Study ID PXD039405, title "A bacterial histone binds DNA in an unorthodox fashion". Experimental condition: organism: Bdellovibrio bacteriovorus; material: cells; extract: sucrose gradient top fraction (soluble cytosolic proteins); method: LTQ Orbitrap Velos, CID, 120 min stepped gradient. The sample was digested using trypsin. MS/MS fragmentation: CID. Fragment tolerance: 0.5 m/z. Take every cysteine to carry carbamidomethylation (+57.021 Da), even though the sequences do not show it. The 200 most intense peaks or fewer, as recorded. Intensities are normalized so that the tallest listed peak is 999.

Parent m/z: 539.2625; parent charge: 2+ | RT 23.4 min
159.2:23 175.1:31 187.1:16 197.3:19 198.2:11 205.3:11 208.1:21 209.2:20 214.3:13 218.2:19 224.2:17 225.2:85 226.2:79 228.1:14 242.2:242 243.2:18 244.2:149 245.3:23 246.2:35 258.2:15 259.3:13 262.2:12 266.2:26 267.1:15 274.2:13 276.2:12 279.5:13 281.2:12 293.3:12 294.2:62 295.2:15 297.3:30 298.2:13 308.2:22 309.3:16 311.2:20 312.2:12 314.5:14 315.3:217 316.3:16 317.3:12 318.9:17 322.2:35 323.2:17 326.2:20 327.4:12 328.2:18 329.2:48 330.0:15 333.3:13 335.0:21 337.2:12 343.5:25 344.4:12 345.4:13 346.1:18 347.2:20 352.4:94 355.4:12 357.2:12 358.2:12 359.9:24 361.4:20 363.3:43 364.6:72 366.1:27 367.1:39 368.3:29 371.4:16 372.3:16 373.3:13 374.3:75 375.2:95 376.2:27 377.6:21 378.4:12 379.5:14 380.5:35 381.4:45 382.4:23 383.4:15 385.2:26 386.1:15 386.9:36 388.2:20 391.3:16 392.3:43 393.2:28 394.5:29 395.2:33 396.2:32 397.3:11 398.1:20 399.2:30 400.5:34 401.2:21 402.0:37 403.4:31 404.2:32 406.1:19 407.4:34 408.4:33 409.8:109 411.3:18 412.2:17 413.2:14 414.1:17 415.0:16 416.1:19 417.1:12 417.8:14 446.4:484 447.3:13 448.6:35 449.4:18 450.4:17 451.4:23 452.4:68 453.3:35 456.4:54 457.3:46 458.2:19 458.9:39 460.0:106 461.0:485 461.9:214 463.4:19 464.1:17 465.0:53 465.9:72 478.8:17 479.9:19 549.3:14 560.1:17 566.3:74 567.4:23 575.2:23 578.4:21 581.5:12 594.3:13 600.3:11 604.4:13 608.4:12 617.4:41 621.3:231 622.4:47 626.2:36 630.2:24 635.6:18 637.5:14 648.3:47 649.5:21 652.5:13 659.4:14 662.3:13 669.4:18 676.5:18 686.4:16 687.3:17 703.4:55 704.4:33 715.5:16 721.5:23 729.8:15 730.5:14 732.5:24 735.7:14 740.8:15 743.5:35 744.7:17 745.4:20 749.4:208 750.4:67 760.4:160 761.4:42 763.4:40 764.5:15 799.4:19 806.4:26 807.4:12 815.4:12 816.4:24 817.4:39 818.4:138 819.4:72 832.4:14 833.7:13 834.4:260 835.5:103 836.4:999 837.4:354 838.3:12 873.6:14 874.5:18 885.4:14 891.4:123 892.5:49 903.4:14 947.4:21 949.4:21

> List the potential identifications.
{"LQSQCSQAR": "99%"}

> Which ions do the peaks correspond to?
836.4: y7 | 837.4: y7 isotope | 242.2: b2 | 621.3: y5 | 749.4: y6 | 818.4: y7-H2O | 409.8: y7-H2O²⁺ | 375.2: y6²⁺ | 225.2: b2-NH3 | 374.3: y3 | 750.4: y6 isotope | 329.2: b3 | 622.4: y5 isotope | 246.2: y2 | 175.1: y1 | 947.4: y8-NH3